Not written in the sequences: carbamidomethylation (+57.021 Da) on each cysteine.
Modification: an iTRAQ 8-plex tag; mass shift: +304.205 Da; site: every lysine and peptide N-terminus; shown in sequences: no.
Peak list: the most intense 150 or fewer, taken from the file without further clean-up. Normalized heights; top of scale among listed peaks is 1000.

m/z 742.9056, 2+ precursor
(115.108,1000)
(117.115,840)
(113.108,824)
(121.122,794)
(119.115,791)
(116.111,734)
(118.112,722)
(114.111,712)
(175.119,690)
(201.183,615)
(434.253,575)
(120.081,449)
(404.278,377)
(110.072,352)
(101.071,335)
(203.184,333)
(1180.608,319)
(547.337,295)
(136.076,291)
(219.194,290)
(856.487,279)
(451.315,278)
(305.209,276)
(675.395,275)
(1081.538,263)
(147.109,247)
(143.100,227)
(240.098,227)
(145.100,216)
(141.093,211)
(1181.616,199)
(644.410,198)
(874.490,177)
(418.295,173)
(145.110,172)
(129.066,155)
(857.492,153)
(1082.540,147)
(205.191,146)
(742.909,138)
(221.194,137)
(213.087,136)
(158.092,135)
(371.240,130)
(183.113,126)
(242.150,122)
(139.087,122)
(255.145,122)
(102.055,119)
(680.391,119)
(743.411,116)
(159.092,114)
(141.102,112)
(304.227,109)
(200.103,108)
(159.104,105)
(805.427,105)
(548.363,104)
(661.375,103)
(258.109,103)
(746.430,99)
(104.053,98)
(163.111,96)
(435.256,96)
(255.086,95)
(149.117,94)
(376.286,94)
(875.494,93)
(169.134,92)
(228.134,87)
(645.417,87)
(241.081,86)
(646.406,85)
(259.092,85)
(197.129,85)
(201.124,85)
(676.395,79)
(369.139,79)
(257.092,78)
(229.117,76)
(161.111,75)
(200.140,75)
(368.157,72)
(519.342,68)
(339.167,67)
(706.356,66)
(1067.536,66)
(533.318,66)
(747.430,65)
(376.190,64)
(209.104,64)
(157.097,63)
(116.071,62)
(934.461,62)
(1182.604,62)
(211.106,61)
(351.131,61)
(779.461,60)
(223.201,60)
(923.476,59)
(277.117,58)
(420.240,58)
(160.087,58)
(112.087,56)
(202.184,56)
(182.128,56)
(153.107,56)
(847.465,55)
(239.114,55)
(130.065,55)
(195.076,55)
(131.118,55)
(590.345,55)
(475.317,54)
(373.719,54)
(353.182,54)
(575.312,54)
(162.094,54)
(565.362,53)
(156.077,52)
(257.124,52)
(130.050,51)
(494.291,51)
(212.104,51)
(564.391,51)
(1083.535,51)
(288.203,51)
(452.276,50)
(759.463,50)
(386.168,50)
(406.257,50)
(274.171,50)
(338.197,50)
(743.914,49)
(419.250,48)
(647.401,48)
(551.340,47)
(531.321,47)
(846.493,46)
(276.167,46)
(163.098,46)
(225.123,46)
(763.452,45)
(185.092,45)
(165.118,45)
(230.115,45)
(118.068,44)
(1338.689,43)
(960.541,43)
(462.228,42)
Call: VFEVMLATDR [confident, 99%]
Modified residues: only the fixed ones; Calculated monoisotopic mass: 1483.8012 Da; Precursor error: -3.0 ppm; Bonds covered: 7 of 9; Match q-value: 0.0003; Protein: Protein-L-isoaspartate(D-aspartate) O-methyltransferase (PCMT1, P22061); Position in protein: 28-37; Organism: Homo sapiens
Peak labels: 175.119 is y_1, 462.228 is y_4, 575.312 is y_5, 706.356 is y_6, 805.427 is y_7, 934.461 is y_8, 1081.538 is y_9, 404.278 is b_1, 551.340 is b_2, 680.391 is b_3, 779.461 is b_4, 158.092 is y_1-NH3, 376.286 is a_1, 742.909 is prec 2+, 102.055 is immonium E, 104.053 is immonium M, 112.087 is immonium R-NH3, 113.108 is reporter, 114.111 is reporter, 115.108 is reporter, 116.111 is reporter, 117.115 is reporter, 118.112 is reporter, 119.115 is reporter, 121.122 is reporter, 743.411 is prec 2+ isotope, 743.914 is prec 2+ 2nd isotope, 1082.540 is y_9 isotope, 1083.535 is y_9 2nd isotope

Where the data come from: The sample was taken from Homo sapiens. Conditions of this sample: material: uterosacral ligament connective tissue. The digest was prepared with trypsin. For these measurements the instrument was Q Exactive.